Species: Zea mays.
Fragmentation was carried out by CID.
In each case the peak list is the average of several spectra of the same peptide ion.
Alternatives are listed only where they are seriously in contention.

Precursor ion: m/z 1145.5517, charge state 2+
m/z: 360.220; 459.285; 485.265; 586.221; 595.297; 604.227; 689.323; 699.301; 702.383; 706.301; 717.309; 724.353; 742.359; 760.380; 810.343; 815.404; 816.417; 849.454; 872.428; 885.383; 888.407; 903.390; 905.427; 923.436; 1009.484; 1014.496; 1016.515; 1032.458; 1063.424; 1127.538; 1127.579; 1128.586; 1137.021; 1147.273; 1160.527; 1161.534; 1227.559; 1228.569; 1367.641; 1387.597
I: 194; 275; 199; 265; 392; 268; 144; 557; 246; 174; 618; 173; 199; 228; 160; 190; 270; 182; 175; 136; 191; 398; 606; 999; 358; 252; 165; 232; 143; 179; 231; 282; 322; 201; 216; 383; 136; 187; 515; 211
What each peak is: 360.220 is y(3), 459.285 is y(4), 485.265 is b(5), 702.383 is y(6), 742.359 is b(8)-H2O, 760.380 is b(8), 849.454 is y(7), 905.427 is b(9)-H2O, 923.436 is b(9), 1009.484 is y(8), 1032.458 is y(18)(2+), 1137.021 is precursor-NH3(2+), 1367.641 is y(11)
Sequence: LINGSSSTYPNFC(+57.02)FGWVNVK - 0.99
Modified residues: carbamidomethylation on C13
Bond coverage: 9 of 19
Residues whose order the peaks leave open: N3-S5, S6-T8, P10-F12, G15-W16, N18-K20